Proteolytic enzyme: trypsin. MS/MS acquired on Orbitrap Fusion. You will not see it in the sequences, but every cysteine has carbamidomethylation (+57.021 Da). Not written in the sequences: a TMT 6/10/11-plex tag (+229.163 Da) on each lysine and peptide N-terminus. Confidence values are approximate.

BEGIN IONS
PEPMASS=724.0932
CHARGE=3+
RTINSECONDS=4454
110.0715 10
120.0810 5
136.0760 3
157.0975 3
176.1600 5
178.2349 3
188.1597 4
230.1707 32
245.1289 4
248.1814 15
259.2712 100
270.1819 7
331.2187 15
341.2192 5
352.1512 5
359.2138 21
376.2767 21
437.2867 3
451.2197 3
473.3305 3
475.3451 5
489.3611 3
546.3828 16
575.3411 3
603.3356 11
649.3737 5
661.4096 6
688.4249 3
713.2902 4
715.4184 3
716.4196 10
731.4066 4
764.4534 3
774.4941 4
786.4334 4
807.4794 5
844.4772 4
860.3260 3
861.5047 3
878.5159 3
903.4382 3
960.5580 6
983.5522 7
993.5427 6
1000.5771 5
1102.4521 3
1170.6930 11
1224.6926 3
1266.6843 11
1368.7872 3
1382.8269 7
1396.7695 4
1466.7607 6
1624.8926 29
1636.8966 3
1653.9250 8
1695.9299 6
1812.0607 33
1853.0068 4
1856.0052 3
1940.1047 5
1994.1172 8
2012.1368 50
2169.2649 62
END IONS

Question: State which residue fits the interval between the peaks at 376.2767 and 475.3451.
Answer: Subtraction gives 99.0684, which matches the residue mass of valine (V) (99.0684).

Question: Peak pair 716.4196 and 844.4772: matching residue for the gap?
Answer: The distance between the peaks is 128.0576, which fits the residue mass of glutamine (Q), 128.0586.

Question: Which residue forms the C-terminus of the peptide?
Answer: Lysine [K].

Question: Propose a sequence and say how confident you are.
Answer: EPFLQRPLGELDAVK
Match probability: 0.99

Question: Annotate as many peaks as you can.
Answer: immonium F at 120.0810, tag ion at 230.1707, a1 at 331.2187, b1 at 359.2138, y1 at 376.2767, y2 at 475.3451, y3 at 546.3828, a3 at 575.3411, b3 at 603.3356, y4 at 661.4096, a4 at 688.4249, b4 at 716.4196, y5 at 774.4941, b5 at 844.4772, y7 at 960.5580, b6-NH3 at 983.5522, b6 at 1000.5771, y9 at 1170.6930, a10 at 1368.7872, b10 at 1396.7695, b12 at 1624.8926, b13 at 1695.9299, y14 at 1812.0607

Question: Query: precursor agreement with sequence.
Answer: The deviation from the calculated m/z of 724.0927 is +0.7 ppm.

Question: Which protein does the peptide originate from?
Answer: Iron-sulfur cluster carrier protein (salA, P50863), residues 16 to 30.